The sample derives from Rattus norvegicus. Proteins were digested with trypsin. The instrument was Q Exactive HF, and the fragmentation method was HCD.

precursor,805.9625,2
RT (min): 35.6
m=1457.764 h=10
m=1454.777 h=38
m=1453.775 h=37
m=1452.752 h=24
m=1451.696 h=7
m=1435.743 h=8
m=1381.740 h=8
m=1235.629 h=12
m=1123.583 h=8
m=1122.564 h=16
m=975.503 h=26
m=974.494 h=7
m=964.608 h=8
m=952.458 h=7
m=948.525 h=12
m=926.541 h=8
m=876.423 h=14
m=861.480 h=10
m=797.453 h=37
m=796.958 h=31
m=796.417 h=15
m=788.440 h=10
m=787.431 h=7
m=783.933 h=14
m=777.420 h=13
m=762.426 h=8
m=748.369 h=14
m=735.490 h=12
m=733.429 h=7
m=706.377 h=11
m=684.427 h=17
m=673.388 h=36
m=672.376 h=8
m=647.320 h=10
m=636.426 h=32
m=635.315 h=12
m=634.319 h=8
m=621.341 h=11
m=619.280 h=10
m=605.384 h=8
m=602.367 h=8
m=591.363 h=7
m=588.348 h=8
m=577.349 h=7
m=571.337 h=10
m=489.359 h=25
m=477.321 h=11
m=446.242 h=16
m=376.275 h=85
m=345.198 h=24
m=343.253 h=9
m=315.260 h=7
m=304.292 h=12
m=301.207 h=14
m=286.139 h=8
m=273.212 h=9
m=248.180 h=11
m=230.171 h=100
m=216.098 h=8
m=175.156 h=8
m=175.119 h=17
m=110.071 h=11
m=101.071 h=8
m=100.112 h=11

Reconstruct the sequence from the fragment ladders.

The precursor m/z of 805.9625 at charge 2+ translates to a neutral mass of 1609.910 Da.

In the y series, reading runs from the C-terminus and begins at water plus a proton (19.018):
y1 376.275: +357.257 = K(+229.16)
y2 489.359: +113.084 = L/I
y3 636.426: +147.067 = F
y4 735.490: +99.064 = V
y6 964.608: +229.118 = tentatively Q + T, order unknown
What remains between the final y ion and the whole peptide (MH+)? 646.31 = a stretch that the mass alone does not identify

b series, read from the N-terminus, beginning at a proton (1.007):
b1 345.198: +344.191 = D with the terminal +229.16
b2 446.242: +101.044 = T
b4 647.320: +201.078 = tentatively N + S, order unknown
b5 748.369: +101.049 = T
b6 876.423: +128.054 = Q
b7 975.503: +99.080 = V
b8 1122.564: +147.061 = F
b9 1235.629: +113.065 = L/I
What remains between the final b ion and the whole peptide (MH+, less water)? 357.28 = K(+229.16)

Result: [TMT6plex]-DT[201.078 Da]TQVFLK[TMT6plex], incomplete where a mass is shown. Any L could be I.

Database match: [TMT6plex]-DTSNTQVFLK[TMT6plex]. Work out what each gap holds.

201.078 Da is SN, whose residues add up to 201.075.
The peptide's calculated mass is 1609.908 Da.

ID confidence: 99%
Peak labels: 230.171 tag ion | 376.275 y1 | 797.453 prec-NH3++ | 636.426 y3 | 796.958 prec-H2O++ | 975.503 b7 | 489.359 y2 | 345.198 b1 | 446.242 b2 | 1122.564 b8 | 876.423 b6 | 748.369 b5 | 1235.629 b9 | 735.490 y4 | 647.320 b4 | 964.608 y6 | 101.071 imm(Q)